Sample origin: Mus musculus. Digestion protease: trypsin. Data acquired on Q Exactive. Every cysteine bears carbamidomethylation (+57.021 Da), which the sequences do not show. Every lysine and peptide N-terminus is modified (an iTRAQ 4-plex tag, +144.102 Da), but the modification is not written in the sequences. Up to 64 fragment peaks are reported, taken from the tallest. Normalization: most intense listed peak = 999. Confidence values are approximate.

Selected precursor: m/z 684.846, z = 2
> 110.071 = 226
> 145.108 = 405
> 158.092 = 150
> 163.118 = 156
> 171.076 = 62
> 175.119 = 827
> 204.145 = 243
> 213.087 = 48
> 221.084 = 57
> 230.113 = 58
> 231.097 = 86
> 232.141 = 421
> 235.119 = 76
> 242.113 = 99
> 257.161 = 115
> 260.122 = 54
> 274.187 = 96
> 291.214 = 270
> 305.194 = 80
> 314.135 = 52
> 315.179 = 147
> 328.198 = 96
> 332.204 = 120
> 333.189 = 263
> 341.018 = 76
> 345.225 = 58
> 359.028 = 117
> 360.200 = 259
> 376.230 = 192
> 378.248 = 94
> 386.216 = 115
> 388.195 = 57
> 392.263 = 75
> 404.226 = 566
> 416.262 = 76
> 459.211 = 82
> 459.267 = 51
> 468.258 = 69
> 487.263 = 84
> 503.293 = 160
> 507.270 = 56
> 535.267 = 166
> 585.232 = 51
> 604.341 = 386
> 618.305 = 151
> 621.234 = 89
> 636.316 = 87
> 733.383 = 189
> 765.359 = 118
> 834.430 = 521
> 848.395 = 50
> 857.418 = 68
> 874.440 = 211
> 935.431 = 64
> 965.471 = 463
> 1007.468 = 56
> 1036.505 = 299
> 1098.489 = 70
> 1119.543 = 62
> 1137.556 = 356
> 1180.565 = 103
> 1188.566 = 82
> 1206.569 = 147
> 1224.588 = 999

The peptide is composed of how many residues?
The peptide is 12 residues long.

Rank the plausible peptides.
1. STAMTETSAAVR (99%)

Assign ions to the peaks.
145.108 is intact tag, 158.092 is y1-NH3, 175.119 is y1, 204.145 is a1, 213.087 is int. TE-H2O, 230.113 is int. SAA, 231.097 is int. TE, 232.141 is b1, 242.113 is int. TSA-H2O, 257.161 is y2-NH3, 260.122 is int. TSA, 274.187 is y2, 305.194 is a2, 315.179 is b2-H2O, 328.198 is y3-NH3, 333.189 is b2, 345.225 is y3, 376.230 is a3, 386.216 is b3-H2O, 404.226 is b3, 416.262 is y4, 503.293 is y5, 507.270 is a4, 535.267 is b4, 604.341 is y6, 618.305 is b5-H2O, 636.316 is b5, 733.383 is y7, 765.359 is b6, 834.430 is y8, 848.395 is b7-H2O, 935.431 is b8-H2O, 965.471 is y9, 1036.505 is y10, 1119.543 is y11-H2O, 1137.556 is y11

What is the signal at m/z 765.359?
The peak at m/z 765.359 belongs to b6, i.e. the first 6 residues (STAMTE), charge 1+.

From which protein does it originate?
IQ domain-containing protein F5 (Iqcf5, Q9DAL7), residues 6 to 17.

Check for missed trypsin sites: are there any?
Zero missed sites.

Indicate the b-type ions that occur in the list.
b1, b2, b3, b4, b5 and b6.